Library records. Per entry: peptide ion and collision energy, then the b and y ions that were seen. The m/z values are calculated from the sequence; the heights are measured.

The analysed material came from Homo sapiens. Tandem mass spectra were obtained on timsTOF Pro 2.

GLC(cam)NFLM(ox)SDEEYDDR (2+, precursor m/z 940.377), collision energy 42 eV
  '331.1435','72' <b3>
  '405.1729','56' <y3>
  '445.1864','66' <b4>
  '568.2361','100' <y4>
  '592.2548','32' <b5>
  '697.2787','75' <y5>
  '705.3389','49' <b6>
  '826.3214','54' <y6>
  '852.3743','33' <b7>
  '939.4063','80' <b8>
  '941.3483','38' <y7>
  '1028.3804','5' <y8>
  '1175.4158','16' <y9>
  '1288.4998','29' <y10>
  '1475.5818','24' <b12>

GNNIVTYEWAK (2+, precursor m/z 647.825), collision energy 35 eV
  '286.1146','45' <b3>
  '404.2292','41' <y3>
  '696.3351','27' <y5>
  '797.3828','100' <y6>
  '896.4512','43' <y7>
  '1009.5353','28' <y8>
  '1077.5000','17' <b9>
  '1123.5782','28' <y9>
  '1148.5371','27' <b10>

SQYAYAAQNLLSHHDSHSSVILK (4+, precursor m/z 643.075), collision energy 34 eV
  '216.0979','39' <b2>
  '379.1612','71' <b3>
  '450.1983','83' <b4>
  '559.3813','42' <y5>
  '613.2617','56' <b5>
  '630.3282','76' <y11^2>
  '646.4134','39' <y6>
  '673.8442','100' <y12^2>
  '684.2988','45' <b6>
  '730.3862','49' <y13^2>
  '786.9283','72' <y14^2>
  '792.8813','28' <b14^2>
  '843.9497','74' <y15^2>
  '870.5043','48' <y8>
  '907.9790','54' <y16^2>
  '943.4976','46' <y17^2>
  '979.0161','42' <y18^2>
  '985.5313','19' <y9>
  '1060.5479','29' <y19^2>
  '1122.5902','48' <y10>

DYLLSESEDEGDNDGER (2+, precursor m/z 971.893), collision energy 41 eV
  '279.0975','57' <b2>
  '392.1816','100' <b3>
  '505.2657','56' <b4>
  '590.2529','59' <y5>
  '592.2977','65' <b5>
  '721.3403','33' <b6>
  '762.3013','65' <y7>
  '808.3723','76' <b7>
  '891.3439','51' <y8>
  '937.4149','47' <b8>
  '1006.3708','43' <y9>
  '1135.4135','73' <y10>
  '1181.4845','44' <b10>
  '1222.4454','44' <y11>
  '1438.5200','40' <y13>

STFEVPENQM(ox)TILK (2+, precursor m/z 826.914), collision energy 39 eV
  '373.2809','51' <y3>
  '465.1980','82' <b4>
  '474.3286','49' <y4>
  '564.2664','100' <b5>
  '661.3192','56' <b6>
  '749.4226','56' <y6>
  '863.4655','27' <y7>
  '992.5081','26' <y8>
  '1089.5609','38' <y9>
  '1188.6293','38' <y10>
  '1280.5464','16' <b11>

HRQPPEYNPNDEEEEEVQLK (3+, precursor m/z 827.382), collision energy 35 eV
  '260.1969','58' <y2>
  '422.2259','94' <b3>
  '487.3239','79' <y4>
  '511.7438','100' <b8^2>
  '560.2701','94' <b9^2>
  '617.2916','89' <b10^2>
  '674.8051','86' <b11^2>
  '729.8334','72' <y12^2>
  '745.3740','61' <b6>
  '745.4091','50' <y6>
  '803.8477','50' <b13^2>
  '868.3690','90' <b14^2>
  '868.3865','94' <y14^2>
  '908.4373','32' <b7>
  '981.4342','86' <y16^2>
  '997.4116','96' <b16^2>
  '1003.4942','61' <y8>
  '1022.4802','91' <b8>
  '1458.6594','86' <y12>